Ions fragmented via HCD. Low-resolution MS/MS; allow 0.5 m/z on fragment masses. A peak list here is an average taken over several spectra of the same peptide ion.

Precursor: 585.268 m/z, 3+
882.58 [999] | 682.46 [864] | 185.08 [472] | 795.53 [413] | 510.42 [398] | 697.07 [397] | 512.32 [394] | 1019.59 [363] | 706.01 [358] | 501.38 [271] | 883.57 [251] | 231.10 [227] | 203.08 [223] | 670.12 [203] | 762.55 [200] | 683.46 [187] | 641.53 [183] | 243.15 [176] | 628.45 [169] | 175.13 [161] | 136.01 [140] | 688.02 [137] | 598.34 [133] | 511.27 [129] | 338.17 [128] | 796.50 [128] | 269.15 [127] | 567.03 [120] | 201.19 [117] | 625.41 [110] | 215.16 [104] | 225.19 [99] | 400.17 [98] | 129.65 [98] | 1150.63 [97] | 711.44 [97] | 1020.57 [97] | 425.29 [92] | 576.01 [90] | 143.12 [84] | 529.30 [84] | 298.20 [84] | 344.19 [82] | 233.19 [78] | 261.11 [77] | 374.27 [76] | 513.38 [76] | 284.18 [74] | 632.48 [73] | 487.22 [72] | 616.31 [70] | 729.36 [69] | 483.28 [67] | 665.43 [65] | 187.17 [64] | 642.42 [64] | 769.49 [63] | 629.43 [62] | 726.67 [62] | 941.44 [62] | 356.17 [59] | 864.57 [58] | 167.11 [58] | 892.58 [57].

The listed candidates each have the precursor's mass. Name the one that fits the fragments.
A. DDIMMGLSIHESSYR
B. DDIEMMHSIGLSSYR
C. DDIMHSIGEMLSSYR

Option B. Matches among the b and y ions: 10 for A, 18 for B and 10 for C.

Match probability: 0.99
Fragment annotation:
imm(Y) 136.01
y(1) 175.13
a(2) 203.08
b(2) 231.10
y(2) 338.17
b(3) 344.19
y(3) 425.29
y(9)-18(2+) 501.38
y(9)(2+) 510.42
y(4) 512.32
y(4) iso1 513.38
y(10)-18(2+) 567.03
y(10)(2+) 576.01
y(5) 625.41
y(11)-18(2+) 632.48
y(11)(2+) 641.53
y(6) 682.46
y(6) iso1 683.46
y(12)-18(2+) 697.07
y(12)(2+) 706.01
y(13)(2+) 762.55
y(7) 795.53
y(7) iso1 796.50
y(8)-18 864.57
y(8) 882.58
y(8) iso1 883.57
b(8)-18 941.44
y(9) 1019.59
y(9) iso1 1020.57
y(10) 1150.63